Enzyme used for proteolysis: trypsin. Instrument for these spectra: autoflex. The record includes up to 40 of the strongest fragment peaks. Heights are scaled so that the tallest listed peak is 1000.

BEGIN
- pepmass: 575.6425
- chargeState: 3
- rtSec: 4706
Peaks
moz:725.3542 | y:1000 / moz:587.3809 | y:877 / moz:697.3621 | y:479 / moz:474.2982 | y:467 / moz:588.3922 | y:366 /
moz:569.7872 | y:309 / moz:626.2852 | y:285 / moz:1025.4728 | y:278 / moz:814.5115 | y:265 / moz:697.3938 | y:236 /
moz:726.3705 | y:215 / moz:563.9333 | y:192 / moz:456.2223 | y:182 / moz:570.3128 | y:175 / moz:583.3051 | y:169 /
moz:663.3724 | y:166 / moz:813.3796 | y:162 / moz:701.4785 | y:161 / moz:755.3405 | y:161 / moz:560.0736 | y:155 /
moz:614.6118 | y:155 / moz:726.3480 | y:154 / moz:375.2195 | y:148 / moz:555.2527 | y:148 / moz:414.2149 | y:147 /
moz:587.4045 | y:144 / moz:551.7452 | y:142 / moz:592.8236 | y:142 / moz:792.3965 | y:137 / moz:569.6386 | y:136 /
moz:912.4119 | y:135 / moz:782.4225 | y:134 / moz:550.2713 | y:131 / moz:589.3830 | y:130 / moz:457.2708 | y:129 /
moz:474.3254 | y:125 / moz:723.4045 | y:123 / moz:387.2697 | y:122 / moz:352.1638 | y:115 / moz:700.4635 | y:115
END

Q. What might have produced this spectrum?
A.
#1 GREPEGVWNLLSIVR: very likely, 90%

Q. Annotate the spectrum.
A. 725.3542 b7 | 587.3809 y5 | 697.3621 a7 | 474.2982 y4 | 569.7872 b10^2+ | 626.2852 b6 | 1025.4728 b9 | 814.5115 y7 | 726.3705 b13^2+ | 456.2223 b8^2+ | 569.6386 parent-H2O^3+ | 457.2708 y4-NH3 | 387.2697 y3 | 700.4635 y6